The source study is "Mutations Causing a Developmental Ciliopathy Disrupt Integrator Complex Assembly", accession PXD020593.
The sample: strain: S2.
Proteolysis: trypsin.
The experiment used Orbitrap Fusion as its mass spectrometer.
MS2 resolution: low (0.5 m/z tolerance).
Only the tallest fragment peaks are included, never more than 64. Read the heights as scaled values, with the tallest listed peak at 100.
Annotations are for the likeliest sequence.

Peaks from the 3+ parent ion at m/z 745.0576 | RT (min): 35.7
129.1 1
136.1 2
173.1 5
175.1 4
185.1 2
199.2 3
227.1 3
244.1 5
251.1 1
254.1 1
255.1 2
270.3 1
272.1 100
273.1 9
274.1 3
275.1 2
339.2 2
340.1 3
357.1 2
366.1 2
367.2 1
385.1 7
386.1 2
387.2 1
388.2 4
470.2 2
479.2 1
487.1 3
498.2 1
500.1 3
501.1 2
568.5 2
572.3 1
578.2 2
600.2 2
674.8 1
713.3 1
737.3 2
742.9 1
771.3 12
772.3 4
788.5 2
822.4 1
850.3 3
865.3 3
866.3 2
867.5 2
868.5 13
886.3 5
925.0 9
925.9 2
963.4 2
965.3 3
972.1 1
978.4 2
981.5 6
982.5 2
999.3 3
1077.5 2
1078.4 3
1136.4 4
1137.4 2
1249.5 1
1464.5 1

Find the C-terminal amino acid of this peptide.
Arginine, R.

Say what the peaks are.
175.1 y1 +R | 272.1 y2 +P | 500.1 y4 +LD | 771.3 y7 +PSS | 886.3 y8 +D | 999.3 y9 +L | 1136.4 y10 +H | 788.5 y14++ | 868.5 y15++ +C[Carbamidomethyl] | 925.0 y16++ +L | 173.1 b2 +DG | 385.1 b4 +VL | 244.1 a3 | 470.2 a5 | 386.1 b4 M+1 | 1137.4 y10 M+1

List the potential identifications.
DGVLLC[Carbamidomethyl]NLVIHLDPSSLDPR (firm, 99%)

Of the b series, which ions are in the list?
b2 and b4.

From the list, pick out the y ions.
y1, y2, y4, y7, y8, y9, y10, y14, y15 and y16.

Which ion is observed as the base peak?
mz=272.1; ion=y2; description=the last 2 residues (PR), charge 1+

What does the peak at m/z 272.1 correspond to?
The peak at m/z 272.1 is the ion y2, which here means the last 2 residues (PR), charge 1+.